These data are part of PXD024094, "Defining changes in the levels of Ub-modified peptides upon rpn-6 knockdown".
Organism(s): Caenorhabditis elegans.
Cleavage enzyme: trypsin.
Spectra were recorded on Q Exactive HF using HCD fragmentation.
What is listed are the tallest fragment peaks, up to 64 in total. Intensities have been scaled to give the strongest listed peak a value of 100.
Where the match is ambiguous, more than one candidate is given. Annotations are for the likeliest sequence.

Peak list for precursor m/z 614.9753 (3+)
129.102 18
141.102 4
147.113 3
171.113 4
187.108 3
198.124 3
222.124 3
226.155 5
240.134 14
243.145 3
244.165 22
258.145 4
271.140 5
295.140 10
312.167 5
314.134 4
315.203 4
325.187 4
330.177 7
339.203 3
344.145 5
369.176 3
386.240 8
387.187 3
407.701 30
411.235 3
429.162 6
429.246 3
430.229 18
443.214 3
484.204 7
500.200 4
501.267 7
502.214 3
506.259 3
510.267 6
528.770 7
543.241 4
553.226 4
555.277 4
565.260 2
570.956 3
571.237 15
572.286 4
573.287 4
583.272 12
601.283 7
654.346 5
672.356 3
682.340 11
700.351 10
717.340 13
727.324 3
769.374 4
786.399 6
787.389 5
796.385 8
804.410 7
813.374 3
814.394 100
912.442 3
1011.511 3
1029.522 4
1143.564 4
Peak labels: 129.102 y1-H2O | 147.113 y1 | 187.108 int VS | 226.155 y2-H2O | 240.134 b2-H2O | 244.165 y2 | 258.145 b2 | 312.167 int SK(+114.04)-H2O | 314.134 int PTD | 315.203 y3 | 330.177 int SK(+114.04) | 344.145 int EDV | 369.176 b3-H2O | 386.240 y4 | 387.187 b3 | 407.701 y8²⁺ | 411.235 int VSK(+114.04)-H2O | 429.162 int PTDD | 429.246 int VSK(+114.04) | 443.214 int EDVV | 484.204 b4-H2O | 500.200 int PTDDA | 501.267 y5 | 502.214 b4 | 506.259 b8-H2O²⁺ | 528.770 y9²⁺ | 555.277 b9-NH3²⁺ | 571.237 int PTDDAA | 572.286 y10²⁺ | 573.287 a5 | 583.272 b5-H2O | 601.283 b5 | 672.356 a6 | 682.340 b6-H2O | 700.351 b6 | 717.340 y7 | 769.374 b7-H2O | 787.389 b7 | 796.385 y8-H2O | 814.394 y8 | 1011.511 b8-H2O | 1029.522 b8 | 1143.564 y10
Interpretation: EKEDVVSK(+114.04)PTDDAAPK
Estimated confidence: very strong
Modifications: a diglycine remnant of ubiquitin on K8 | Error: +1.8 ppm | Bonds covered: 13 of 15 | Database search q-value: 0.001 | From protein: Large ribosomal subunit protein uL22 (rpl-17, Q9BL19) | Measured neutral mass: 1841.904 Da | Termini: one end was not made by the enzyme | Residues whose order the peaks leave open: E1-K2, T10-D11